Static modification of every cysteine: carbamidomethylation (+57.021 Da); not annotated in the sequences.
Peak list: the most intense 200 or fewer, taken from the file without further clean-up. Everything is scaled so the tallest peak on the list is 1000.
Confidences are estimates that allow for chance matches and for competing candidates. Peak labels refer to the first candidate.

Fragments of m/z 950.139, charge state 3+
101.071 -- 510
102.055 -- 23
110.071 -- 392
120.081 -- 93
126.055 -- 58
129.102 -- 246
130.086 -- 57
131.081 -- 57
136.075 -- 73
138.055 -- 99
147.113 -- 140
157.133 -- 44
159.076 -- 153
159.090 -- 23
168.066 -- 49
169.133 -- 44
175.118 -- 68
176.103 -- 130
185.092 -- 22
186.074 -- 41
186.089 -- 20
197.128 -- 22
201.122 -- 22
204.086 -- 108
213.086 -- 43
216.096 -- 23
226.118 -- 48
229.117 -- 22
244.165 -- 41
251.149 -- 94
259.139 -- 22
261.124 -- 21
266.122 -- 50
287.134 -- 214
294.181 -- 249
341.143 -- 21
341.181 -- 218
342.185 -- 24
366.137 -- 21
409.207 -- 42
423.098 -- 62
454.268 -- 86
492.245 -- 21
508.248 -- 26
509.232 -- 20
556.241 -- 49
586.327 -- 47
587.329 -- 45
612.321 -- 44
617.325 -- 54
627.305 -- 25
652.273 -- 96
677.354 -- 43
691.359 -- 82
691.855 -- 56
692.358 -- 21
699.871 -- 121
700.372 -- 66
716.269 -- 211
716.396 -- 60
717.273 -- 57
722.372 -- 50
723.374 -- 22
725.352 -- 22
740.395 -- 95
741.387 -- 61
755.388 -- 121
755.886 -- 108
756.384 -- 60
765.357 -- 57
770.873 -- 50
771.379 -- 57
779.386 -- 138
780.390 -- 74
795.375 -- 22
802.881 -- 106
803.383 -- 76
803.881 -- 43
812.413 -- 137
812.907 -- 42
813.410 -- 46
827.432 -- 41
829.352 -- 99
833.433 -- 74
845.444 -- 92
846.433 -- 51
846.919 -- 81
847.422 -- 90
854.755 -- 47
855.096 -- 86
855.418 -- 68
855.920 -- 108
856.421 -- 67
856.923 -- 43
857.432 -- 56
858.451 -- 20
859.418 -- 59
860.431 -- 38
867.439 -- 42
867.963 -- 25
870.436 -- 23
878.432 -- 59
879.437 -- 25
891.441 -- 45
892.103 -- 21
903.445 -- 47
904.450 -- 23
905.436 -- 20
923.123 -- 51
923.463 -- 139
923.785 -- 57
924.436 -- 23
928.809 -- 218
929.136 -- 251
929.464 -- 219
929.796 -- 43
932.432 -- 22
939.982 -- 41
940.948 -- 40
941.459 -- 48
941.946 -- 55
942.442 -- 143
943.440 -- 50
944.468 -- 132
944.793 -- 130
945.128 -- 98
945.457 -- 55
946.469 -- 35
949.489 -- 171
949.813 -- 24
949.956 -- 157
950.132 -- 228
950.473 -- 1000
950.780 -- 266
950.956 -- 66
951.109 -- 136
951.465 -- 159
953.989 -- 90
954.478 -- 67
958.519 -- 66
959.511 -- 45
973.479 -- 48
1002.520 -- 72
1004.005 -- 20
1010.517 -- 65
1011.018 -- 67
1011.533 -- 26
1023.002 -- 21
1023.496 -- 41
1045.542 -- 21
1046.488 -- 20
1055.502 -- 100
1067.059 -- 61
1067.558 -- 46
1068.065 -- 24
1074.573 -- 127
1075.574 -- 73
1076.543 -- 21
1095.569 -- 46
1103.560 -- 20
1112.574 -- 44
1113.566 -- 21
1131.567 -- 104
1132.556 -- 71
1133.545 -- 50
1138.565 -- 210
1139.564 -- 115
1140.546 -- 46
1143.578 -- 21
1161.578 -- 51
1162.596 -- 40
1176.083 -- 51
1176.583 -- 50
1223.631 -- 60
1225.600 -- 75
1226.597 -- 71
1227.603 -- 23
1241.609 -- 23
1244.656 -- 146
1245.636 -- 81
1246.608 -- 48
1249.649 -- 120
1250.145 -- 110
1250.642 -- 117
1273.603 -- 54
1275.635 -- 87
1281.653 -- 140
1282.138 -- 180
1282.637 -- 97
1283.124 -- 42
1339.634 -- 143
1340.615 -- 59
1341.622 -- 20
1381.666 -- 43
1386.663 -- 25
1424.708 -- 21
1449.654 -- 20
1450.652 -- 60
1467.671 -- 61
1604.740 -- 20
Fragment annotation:
147.113,y1 +K
294.181,y2 +F
409.207,y3 +D
556.241,y4 +M(ox)
716.269,y5 +C
829.352,y6 +I
942.442,y7 +L
1138.565,y9 +PV
1225.600,y10 +S
1339.634,y11 +N
1467.671,y12 +Q
1604.740,y13 +H
802.881,y13^2+
859.418,y14^2+ +L
973.479,y16^2+ +VE
1281.653,y21^2+
854.755,y21^3+
159.076,b2 +TG
287.134,b3 +Q
627.305,b6 +PDK
740.395,b7 +I
903.445,b8 +Y
1002.520,b9 +V
1131.567,b10 +E
1244.656,b11 +L
691.359,b12^2+ +H
755.388,b13^2+ +Q
812.413,b14^2+ +N
855.920,b15^2+ +S
953.989,b17^2+ +PV
1010.517,b18^2+ +L
1067.059,b19^2+ +I
129.102,y1-H2O
130.086,y1-NH3
492.245,y4-CH4SO
652.273,y5-CH4SO
765.357,y6-CH4SO
924.436,y7-H2O
1023.496,y8-H2O
1275.635,y11-CH4SO
1450.652,y12-NH3
725.352,y12-H2O^2+
1046.488,y17-NH3^2+
722.372,b7-H2O
846.919,b15-H2O^2+
131.081,a2
259.139,a3
928.809,p-CH4SO^3+
944.468,p-NH3^3+
950.132,p^3+
1424.708,p^2+
169.133,int PV-CO
185.092,int SP
186.089,int GQ
197.128,int PV
201.122,int VE-CO
213.086,int PD
226.118,int QP
229.117,int VE
251.149,int LH
266.122,int HQ
341.143,int QPD
341.181,int PDK
423.098,int CM(ox)D
454.268,int PDKI
508.248,int ELHQ
617.325,int PDKIY
716.396,int PDKIYV
101.071,immonium Q
102.055,immonium E
110.071,immonium H
120.081,immonium F
136.075,immonium Y
342.185,int PDK isotope
691.855,b12^2+ isotope
692.358,b12^2+ 2nd isotope
717.273,y5 isotope
723.374,b7-H2O isotope
755.886,b13^2+ isotope
756.384,b13^2+ 2nd isotope
803.383,y13^2+ isotope
803.881,y13^2+ 2nd isotope
847.422,b15-H2O^2+ isotope
855.096,y21^3+ isotope
856.421,b15^2+ isotope
856.923,b15^2+ 2nd isotope
857.432,b15^2+ 3rd isotope
904.450,b8 isotope
929.136,p-CH4SO^3+ isotope
929.464,p-CH4SO^3+ 2nd isotope
929.796,p-CH4SO^3+ 3rd isotope
943.440,y7 isotope
1011.018,b18^2+ isotope
1067.558,b19^2+ isotope
1068.065,b19^2+ 2nd isotope
1139.564,y9 isotope
1226.597,y10 isotope
1227.603,y10 2nd isotope
Leading candidate: TGQPDKIYVELHQNSPVLICM(ox)DFK 99%
Modifications: oxidation on M21 | Molecular formula: C126H198N32O39S2 | Calculated mass: 2847.3935 Da | Intensity explained: 55% | Bond coverage: 19 of 23

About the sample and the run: The sample originates from Homo sapiens. Ejaculated human spermatozoa proteins fractionated and trypsin-digested; shotgun LC-MS/MS on Q Exactive instruments, with targeted LC-SRM and immunohistochemistry validation. Conditions of this sample: material: ejaculated spermatozoa. Protease used: trypsin. Fragmentation used: HCD.